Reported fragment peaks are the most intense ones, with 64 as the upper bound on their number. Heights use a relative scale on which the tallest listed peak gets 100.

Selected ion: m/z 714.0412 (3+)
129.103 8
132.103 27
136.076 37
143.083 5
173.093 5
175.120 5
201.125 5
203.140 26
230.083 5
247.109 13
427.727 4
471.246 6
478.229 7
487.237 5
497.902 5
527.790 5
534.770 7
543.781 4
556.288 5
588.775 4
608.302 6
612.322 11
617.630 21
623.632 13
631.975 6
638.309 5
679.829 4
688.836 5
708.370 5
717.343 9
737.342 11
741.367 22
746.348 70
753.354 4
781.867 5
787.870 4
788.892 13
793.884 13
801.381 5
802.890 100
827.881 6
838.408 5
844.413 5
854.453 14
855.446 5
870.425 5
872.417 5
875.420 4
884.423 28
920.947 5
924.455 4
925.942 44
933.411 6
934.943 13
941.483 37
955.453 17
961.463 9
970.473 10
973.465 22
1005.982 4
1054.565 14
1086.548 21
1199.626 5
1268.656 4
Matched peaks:
y1: 175.12
y5: 612.32
y6: 741.37
y7: 854.45
y7^2: 427.73
y8: 941.48
y8^2: 471.25
y9: 1054.57
y9^2: 527.79
b7: 801.38
b8: 872.42
b9: 973.47
b9^2: 487.24
b10: 1086.55
b10^2: 543.78
b11: 1199.63
y8-NH3: 924.46
b9-H2O: 955.45
b9-H2O^2: 478.23
b10-H2O^2: 534.77
b12-H2O: 1268.66
a2: 173.09
prec-NH3^3: 708.37
Putative peptide: EADRLTDATLLSLENSHVR, near certain, 99%
Elemental formula: C89H150N28O33
Precursor mass error: +4.6 ppm
Share of listed intensity explained: 29%
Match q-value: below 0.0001
Protein: Helicase (C3Y92_05985, A0A4P6HIZ8)
Position in protein: 750-768
Measured neutral mass: 2139.102 Da
Order taken from the database: E1-D7, N15-V18

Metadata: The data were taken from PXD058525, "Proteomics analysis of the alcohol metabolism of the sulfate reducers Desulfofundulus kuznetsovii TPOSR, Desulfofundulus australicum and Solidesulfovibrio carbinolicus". Sample conditions: material: cells; genotype: wild type; treatment: electron donor: methanol; dose: 20 mM; medium: sulfate basal medium with cobalt and vitamin B12; time: mid-exponential phase. The protein sample was treated with trypsin for digestion. The peptide ions were fragmented by HCD; the mass spectrometer was Orbitrap Exploris 480.